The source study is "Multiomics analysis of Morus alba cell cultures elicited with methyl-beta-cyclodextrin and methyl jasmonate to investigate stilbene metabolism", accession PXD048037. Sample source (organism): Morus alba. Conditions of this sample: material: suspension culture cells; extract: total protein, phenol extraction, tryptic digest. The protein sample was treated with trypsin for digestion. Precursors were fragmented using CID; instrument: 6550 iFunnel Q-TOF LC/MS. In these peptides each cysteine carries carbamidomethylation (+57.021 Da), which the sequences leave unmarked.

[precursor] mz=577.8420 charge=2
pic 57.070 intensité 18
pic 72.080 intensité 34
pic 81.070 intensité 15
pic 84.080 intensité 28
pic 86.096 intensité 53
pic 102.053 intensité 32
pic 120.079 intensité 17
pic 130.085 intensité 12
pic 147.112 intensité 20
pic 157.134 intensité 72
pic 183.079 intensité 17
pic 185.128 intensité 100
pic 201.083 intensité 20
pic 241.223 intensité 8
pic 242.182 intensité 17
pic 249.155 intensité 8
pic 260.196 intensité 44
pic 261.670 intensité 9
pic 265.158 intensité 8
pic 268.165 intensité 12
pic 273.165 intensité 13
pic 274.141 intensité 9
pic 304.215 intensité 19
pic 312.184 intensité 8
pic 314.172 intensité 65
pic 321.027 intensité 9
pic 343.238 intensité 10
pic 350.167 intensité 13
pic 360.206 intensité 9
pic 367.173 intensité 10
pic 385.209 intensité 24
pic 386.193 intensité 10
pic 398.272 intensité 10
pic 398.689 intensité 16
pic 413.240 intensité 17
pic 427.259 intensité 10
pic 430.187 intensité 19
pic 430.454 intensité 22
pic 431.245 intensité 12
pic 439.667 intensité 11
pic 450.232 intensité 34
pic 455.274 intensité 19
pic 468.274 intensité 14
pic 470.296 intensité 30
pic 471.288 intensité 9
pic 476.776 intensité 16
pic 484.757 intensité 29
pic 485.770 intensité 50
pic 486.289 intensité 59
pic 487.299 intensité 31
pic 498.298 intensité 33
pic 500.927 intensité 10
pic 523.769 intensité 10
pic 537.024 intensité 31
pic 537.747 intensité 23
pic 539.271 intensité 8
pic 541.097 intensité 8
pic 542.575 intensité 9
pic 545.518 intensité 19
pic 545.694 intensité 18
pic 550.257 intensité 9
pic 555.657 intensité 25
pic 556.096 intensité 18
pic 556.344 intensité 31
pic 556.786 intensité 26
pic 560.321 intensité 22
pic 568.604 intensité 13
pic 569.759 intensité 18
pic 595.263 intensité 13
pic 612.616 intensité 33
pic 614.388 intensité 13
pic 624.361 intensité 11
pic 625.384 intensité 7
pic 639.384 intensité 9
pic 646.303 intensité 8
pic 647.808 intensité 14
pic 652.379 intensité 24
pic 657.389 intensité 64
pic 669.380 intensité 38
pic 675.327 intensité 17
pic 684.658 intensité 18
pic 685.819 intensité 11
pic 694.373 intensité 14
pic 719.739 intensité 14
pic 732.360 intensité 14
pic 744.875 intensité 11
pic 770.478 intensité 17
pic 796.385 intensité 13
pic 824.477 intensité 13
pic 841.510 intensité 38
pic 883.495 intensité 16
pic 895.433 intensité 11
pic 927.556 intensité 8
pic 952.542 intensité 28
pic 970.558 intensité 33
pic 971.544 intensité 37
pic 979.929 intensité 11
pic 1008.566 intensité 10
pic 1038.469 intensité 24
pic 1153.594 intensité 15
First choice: ALEALK[+43.0058]PELK [0.90]
Modifications: carbamylation on K6
Monoisotopic mass: 1153.6707 Da
Precursor mass error: -1.1 ppm
Matched intensity: 41%
Cleavages seen: 7 of 9
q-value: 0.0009
Neutral mass: 1153.669 Da
Order taken from the database: A1-L2, P7-E8
Labelled peaks: y1 +K (147.112), y2 +L (260.196), y4 +PE (486.289), y5 +K[+43.0058] (657.389), y6 +L (770.478), y7 +A (841.510), y8 +E (970.558), b2 +AL (185.128), b3 +E (314.172), b4 +A (385.209), b5 +L (498.298), b6 +K[+43.0058] (669.380), b9 +PEL (1008.566), y1-NH3 (130.085), y4-H2O (468.274), y5-H2O (639.384), y7-NH3 (824.477), y8-H2O (952.542), y8-H2O^2 (476.776), a2 (157.134), a5 (470.296), K-NH3 immonium (84.080), L/I immonium (86.096), E immonium (102.053)